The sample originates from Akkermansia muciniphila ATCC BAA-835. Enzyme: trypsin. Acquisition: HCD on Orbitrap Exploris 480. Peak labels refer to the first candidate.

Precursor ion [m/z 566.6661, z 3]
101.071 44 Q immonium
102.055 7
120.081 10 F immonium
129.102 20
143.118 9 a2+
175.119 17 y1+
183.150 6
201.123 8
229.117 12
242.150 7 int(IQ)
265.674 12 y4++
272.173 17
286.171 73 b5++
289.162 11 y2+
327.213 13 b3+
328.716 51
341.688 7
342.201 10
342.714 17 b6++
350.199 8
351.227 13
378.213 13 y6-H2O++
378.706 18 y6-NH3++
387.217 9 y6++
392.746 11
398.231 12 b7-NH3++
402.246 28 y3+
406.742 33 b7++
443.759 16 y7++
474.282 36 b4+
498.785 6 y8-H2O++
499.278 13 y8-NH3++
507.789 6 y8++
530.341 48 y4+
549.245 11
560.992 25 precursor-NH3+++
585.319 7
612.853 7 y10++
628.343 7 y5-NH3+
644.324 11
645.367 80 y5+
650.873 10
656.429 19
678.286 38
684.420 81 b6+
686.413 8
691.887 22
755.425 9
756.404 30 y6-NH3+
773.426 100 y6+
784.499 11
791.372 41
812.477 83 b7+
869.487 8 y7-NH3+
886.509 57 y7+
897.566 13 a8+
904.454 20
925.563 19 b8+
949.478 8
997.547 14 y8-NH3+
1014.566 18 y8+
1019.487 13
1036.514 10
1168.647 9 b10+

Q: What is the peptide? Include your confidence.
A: GLRFPIQIQDKLNR, probability 0.99

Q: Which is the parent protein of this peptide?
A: GTP cyclohydrolase FolE2 (folE2, B2ULP4), residues 25 to 38.

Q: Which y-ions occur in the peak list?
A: y1, y2, y3, y4, y5, y6, y7, y8 and y10.

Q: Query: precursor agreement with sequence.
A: Error in ppm: +1.6 (calculated m/z 566.6652).

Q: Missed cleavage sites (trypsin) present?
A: Number missed: 2, directly after R3 and K11.